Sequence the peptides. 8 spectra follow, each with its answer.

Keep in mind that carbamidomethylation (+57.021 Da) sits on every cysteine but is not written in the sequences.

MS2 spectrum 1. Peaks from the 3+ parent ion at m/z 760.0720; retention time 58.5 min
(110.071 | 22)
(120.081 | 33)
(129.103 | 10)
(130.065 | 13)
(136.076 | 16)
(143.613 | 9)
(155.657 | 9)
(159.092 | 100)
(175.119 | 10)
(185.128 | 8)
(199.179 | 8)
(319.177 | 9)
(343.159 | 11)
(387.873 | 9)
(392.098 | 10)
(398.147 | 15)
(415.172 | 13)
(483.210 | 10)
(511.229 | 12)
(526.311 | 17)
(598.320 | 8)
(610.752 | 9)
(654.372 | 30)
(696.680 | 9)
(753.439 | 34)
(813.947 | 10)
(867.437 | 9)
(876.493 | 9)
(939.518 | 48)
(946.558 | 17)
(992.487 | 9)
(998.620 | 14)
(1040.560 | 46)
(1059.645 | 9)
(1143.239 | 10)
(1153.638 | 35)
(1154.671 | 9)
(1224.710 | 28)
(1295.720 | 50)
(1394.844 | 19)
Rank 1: GNWGLLDQVAALTWVQTHIR
Confidence: probable
Not ruled out: none
Molecular formula: C104H160N30O28; Protein: Thyroglobulin (TG, P01266); Protein positions: 2352-2371; Order not fixed by the main ion series: G1-G4, L5-V9, T17-I19
Ions assigned:
175.119: y1+
526.311: y4+
654.372: y5+
753.439: y6+
939.518: y7+
1040.560: y8+
1153.638: y9+
1295.720: y11+
415.172: b4+
319.177: y5-NH3++
398.147: b4-NH3+
511.229: b5-NH3+
185.128: AL internal
343.159: DQV internal
110.071: H immonium
159.092: W immonium

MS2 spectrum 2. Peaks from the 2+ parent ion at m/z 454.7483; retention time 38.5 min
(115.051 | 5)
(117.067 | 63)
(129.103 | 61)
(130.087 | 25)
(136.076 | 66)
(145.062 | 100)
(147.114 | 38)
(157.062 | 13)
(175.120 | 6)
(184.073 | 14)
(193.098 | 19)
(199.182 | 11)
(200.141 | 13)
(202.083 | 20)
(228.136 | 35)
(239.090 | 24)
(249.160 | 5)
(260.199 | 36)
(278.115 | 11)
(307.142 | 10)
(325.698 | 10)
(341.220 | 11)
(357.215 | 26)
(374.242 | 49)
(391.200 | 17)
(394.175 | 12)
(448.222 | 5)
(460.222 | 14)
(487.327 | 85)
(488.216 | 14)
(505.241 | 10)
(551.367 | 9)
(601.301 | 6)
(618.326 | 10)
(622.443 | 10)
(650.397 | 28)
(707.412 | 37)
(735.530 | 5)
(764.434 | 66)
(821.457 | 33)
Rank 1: SGGGYLNIK
Confidence: secure
Not ruled out: none
Molecular formula: C40H65N11O13; Protein: Intraflagellar transport protein 122 homolog (IFT122, Q9HBG6); Protein positions: 571-579; Order not fixed by the main ion series: none
Ions assigned:
147.114: y1+
260.199: y2+
374.242: y3+
487.327: y4+
650.397: y5+
325.698: y5++
707.412: y6+
764.434: y7+
821.457: y8+
145.062: b2+
202.083: b3+
129.103: y1-H2O+
130.087: y1-NH3+
357.215: y3-NH3+
184.073: b3-H2O+
117.067: a2+
115.051: GG internal
200.141: LN-CO internal
228.136: LN internal
278.115: GGY internal
341.220: LNI internal
391.200: YLN internal
448.222: GYLN internal
136.076: Y immonium

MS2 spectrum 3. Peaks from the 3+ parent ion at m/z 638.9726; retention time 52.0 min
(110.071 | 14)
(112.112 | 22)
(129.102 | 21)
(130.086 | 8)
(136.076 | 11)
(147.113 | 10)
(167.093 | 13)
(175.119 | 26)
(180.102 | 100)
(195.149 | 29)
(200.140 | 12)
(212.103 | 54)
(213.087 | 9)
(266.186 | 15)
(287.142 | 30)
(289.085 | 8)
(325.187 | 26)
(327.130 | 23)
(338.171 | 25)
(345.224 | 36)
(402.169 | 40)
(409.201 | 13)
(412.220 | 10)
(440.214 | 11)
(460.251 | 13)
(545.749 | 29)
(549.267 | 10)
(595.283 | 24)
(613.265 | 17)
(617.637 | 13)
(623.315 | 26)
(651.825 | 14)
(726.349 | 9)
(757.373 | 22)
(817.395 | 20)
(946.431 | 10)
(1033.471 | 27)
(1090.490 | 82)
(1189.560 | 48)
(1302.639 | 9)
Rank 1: [+42.0106]-IMDPNIVGSEHYDVARG
Confidence: secure
Not ruled out: none
Molecular formula: C82H127N23O28S; Protein: ATP synthase F(1) complex subunit beta, mitochondrial (ATP5F1B, P06576); Protein positions: 407-423; Order not fixed by the main ion series: I1-M2, P4-N5, H11-G17
Ions assigned:
817.395: y7+
409.201: y7++
946.431: y8+
1033.471: y9+
1090.490: y10+
545.749: y10++
1189.560: y11+
595.283: y11++
1302.639: y12+
651.825: y12++
757.373: y14++
287.142: b2+
402.169: b3+
613.265: b5+
726.349: b6+
212.103: PN internal
213.087: DP internal
325.187: PNI internal
327.130: DPN internal
440.214: DPNI internal
110.071: H immonium
136.076: Y immonium

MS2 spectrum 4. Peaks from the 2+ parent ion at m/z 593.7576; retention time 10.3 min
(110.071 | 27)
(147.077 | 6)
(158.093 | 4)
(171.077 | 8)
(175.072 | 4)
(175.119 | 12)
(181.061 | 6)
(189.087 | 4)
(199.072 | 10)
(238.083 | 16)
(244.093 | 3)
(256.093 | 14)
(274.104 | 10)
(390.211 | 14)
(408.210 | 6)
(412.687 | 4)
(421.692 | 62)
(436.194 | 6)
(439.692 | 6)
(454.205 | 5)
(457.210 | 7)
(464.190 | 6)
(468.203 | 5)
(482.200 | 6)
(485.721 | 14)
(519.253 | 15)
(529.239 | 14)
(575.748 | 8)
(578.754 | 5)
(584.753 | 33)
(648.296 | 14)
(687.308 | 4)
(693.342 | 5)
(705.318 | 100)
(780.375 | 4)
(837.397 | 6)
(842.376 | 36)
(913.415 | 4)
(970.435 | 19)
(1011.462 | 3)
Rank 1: [+42.0106]-SSGAHGEEGSAR
Confidence: secure
Not ruled out: none
Molecular formula: C45H71N17O21; Protein: Cytochrome c oxidase subunit 6A1, mitochondrial (COX6A1, P12074); Protein positions: 25-36; Order not fixed by the main ion series: G9-A11
Ions assigned:
175.119: y1+
390.211: y4+
519.253: y5+
648.296: y6+
705.318: y7+
842.376: y8+
421.692: y8++
913.415: y9+
457.210: y9++
970.435: y10+
485.721: y10++
529.239: y11++
274.104: b3+
482.200: b5+
158.093: y1-NH3+
687.308: y7-H2O+
412.687: y8-H2O++
199.072: b2-H2O+
256.093: b3-H2O+
464.190: b5-H2O+
189.087: a2+
454.205: a5+
584.753: parent-H2O++
110.071: H immonium

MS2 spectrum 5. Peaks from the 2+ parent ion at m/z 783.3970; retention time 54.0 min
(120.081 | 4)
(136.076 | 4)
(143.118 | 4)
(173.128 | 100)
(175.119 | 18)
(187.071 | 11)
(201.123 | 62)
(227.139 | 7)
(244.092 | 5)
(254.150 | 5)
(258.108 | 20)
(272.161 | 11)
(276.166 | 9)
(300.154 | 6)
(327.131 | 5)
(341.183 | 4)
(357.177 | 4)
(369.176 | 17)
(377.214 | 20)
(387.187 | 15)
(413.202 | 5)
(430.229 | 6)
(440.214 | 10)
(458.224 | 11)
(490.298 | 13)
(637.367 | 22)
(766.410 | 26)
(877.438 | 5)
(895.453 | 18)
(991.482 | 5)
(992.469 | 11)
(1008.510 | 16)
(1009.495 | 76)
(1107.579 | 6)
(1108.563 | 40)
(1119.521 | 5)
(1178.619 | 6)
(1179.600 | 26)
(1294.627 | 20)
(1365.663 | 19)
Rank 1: SLADAVNQ[+0.9840]EFLTTR
Confidence: secure
Not ruled out: none
Molecular formula: C67H108N18O25; Protein: Desmin (DES, P17661); Protein positions: 92-105; Order not fixed by the main ion series: S1-L2
Ions assigned:
175.119: y1+
276.166: y2+
377.214: y3+
490.298: y4+
637.367: y5+
766.410: y6+
895.453: y7+
1009.495: y8+
1108.563: y9+
1179.600: y10+
1294.627: y11+
1365.663: y12+
201.123: b2+
272.161: b3+
387.187: b4+
458.224: b5+
877.438: y7-H2O+
991.482: y8-H2O+
992.469: y8-NH3+
254.150: b3-H2O+
369.176: b4-H2O+
440.214: b5-H2O+
173.128: a2+
430.229: a5+
187.071: AD internal
244.092: NQ[+0.9840] internal
258.108: ADA internal
300.154: LAD internal
357.177: ADAV internal
120.081: F immonium

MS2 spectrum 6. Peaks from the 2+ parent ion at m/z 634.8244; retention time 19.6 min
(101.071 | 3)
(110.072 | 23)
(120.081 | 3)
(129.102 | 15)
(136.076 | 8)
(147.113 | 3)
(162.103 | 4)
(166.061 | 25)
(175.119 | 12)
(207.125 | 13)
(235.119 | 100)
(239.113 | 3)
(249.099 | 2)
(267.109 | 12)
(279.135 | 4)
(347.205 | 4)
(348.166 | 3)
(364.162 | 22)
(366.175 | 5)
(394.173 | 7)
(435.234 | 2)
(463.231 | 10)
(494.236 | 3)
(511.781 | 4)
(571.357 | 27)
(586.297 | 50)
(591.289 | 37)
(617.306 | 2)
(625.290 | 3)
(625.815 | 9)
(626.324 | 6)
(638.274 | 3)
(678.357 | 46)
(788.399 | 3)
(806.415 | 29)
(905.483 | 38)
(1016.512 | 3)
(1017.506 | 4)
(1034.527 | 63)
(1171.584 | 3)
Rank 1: PHEVQPAYATR
Confidence: secure
Not ruled out: none
Molecular formula: C56H85N17O17; Protein: Egl nine homolog 1 (EGLN1, Q9GZT9); Protein positions: 373-383; Order not fixed by the main ion series: P6-Y8, A9-T10
Ions assigned:
175.119: y1+
347.205: y3+
678.357: y6+
806.415: y7+
905.483: y8+
1034.527: y9+
1171.584: y10+
586.297: y10++
235.119: b2+
364.162: b3+
463.231: b4+
591.289: b5+
788.399: y7-H2O+
1016.512: y9-H2O+
1017.506: y9-NH3+
207.125: a2+
435.234: a4+
625.815: parent-H2O++
239.113: HE-CO internal
249.099: HE-H2O internal
267.109: HE internal
348.166: HEV-H2O internal
366.175: HEV internal
494.236: HEVQ internal
101.071: Q immonium
110.072: H immonium
136.076: Y immonium

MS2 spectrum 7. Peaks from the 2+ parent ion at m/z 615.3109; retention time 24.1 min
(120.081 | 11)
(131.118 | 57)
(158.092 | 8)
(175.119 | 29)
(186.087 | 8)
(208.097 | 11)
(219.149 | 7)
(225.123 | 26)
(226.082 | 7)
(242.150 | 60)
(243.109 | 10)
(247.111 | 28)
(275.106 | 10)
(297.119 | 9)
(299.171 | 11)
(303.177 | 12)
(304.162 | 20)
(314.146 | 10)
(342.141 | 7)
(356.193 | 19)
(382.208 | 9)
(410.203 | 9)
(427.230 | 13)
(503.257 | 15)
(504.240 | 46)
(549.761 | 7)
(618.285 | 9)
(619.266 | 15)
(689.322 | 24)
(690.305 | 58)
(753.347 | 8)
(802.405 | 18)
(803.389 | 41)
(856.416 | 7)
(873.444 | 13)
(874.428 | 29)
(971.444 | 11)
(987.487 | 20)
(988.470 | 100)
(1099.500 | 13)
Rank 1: LQNAIADAEQ[+0.9840]R
Confidence: secure
Not ruled out: none
Molecular formula: C50H84N16O20; Protein: Keratin, type II cytoskeletal 5 (KRT5, P13647); Protein positions: 410-420; Order not fixed by the main ion series: L1-Q2, A8-E9
Ions assigned:
175.119: y1+
304.162: y2+
504.240: y4+
619.266: y5+
690.305: y6+
803.389: y7+
874.428: y8+
988.470: y9+
242.150: b2+
356.193: b3+
427.230: b4+
158.092: y1-NH3+
856.416: y8-H2O+
971.444: y9-NH3+
1099.500: y10-NH3+
549.761: y10-H2O++
225.123: b2-NH3+
410.203: b4-NH3+
186.087: NA internal
243.109: QN internal
299.171: NAI internal
314.146: QNA internal

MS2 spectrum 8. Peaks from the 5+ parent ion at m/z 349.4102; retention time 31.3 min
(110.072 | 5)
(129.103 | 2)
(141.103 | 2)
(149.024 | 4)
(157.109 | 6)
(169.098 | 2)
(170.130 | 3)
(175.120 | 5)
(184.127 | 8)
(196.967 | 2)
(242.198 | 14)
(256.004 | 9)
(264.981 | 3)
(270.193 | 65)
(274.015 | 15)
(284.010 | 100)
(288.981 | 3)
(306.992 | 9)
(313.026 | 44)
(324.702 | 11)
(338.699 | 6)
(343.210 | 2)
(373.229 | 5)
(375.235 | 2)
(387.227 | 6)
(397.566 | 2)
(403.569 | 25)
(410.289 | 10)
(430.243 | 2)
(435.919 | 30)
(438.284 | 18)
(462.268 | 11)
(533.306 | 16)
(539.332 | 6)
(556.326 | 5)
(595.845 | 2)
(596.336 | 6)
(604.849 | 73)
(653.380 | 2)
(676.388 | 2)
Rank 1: RLPAPPARTLHASLSR
Confidence: secure
Not ruled out: none
Molecular formula: C76H131N27O20; Protein: Potassium/sodium hyperpolarization-activated cyclic nucleotide-gated channel 3 (HCN3, Q9P1Z3); Protein positions: 670-685; Order not fixed by the main ion series: R1-L2, A7-H11, L14-S15
Ions assigned:
175.120: y1+
375.235: y3+
462.268: y4+
533.306: y5+
556.326: y10++
604.849: y11++
403.569: y11+++
653.380: y12++
435.919: y12+++
270.193: b2+
184.127: b3++
438.284: b4+
157.109: y1-H2O+
595.845: y11-H2O++
596.336: y11-NH3++
343.210: b7-H2O++
676.388: b13-NH3++
242.198: a2+
410.289: a4+
141.103: PA-CO internal
169.098: PA internal
539.332: PARTL internal
110.072: H immonium

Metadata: Sampled organism(s): Homo sapiens. Fragmented by HCD.